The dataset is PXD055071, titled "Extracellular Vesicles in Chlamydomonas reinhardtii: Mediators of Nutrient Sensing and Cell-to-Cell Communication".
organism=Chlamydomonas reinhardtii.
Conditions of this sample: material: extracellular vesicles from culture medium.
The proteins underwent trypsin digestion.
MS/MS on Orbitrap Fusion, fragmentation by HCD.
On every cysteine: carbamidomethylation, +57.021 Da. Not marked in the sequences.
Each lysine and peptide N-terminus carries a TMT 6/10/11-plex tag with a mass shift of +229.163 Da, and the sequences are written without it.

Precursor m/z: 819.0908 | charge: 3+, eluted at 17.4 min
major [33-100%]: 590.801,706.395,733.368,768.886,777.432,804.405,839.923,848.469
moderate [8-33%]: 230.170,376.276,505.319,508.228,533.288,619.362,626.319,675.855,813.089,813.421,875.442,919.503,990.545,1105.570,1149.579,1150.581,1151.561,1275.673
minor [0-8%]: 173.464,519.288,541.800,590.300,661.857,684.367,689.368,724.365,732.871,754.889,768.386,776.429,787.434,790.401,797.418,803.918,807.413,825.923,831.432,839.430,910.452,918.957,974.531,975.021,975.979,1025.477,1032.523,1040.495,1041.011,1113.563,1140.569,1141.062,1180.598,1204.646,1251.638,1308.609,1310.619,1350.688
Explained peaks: y1 +K at 376.28, y2 +E at 505.32, y3 +N at 619.36, y4 +S at 706.40, y5 +A at 777.43, y6 +A at 848.47, y7 +A at 919.50, y8 +A at 990.55, y9 +D at 1105.57, y10 +V at 1204.65, y11 +A at 1275.67, y15^2+ at 974.53, b2 +M[Dioxidation]D at 508.23, b5^2+ +KAE at 533.29, b6 +D at 1180.60, b6^2+ at 590.80, b7 +A at 1251.64, b7^2+ at 626.32, b8^2+ +V at 675.86, b9^2+ +D at 733.37, b10^2+ +A at 768.89, b11^2+ +A at 804.41, b12^2+ +A at 839.92, b13^2+ +A at 875.44, b14^2+ +S at 918.96, b15^2+ +N at 975.98, b16^2+ +E at 1040.50, y4-17 at 689.37, b9-18^2+ at 724.37, b14-17^2+ at 910.45, parent-18^3+ at 813.09, parent-17^3+ at 813.42, cleaved tag at 230.17
Ranking: {"M[Dioxidation]DKAEDAVDAAAASNEK": "90%"}
Chemical formula: C93[13C]12H174N23[15N]3O38S; Bond coverage: 13 of 16; Neutral mass: 2454.251 Da; Order taken from the database: M1-D2, K3-E5